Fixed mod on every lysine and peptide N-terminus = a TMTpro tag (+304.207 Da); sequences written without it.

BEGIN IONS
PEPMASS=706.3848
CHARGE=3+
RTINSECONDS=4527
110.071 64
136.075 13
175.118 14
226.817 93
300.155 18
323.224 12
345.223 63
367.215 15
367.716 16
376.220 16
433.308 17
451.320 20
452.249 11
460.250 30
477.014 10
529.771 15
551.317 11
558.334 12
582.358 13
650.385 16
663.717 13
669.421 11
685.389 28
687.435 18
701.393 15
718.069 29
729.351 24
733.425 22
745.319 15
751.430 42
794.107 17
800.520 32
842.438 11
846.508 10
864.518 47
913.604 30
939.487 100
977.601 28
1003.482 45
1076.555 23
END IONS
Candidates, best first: {"M[Oxidation]VVTLIHPIAM[Oxidation]DDGLR": 0.99}
PTMs: oxidation on M1 and oxidation on M11
Calculated monoisotopic mass: 2116.1345 Da
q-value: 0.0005
Precursor neutral mass: 2116.133 Da
Stretches of unproven order: P8-D12, G14-L15
Ion assignments: {"110.071": "imm H", "175.118": "y1", "345.223": "y3", "452.249": "b1", "460.250": "y4", "551.317": "b2", "650.385": "b3", "687.435": "b4-CH4SO", "729.351": "y7-CH4SO", "733.425": "b4-H2O", "751.430": "b4", "800.520": "b5-CH4SO", "842.438": "y8-CH4SO", "846.508": "b5-H2O", "864.518": "b5", "913.604": "b6-CH4SO", "939.487": "y9-CH4SO", "977.601": "b6", "1003.482": "y9"}

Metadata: Digested with trypsin. MS used: Orbitrap Fusion Lumos.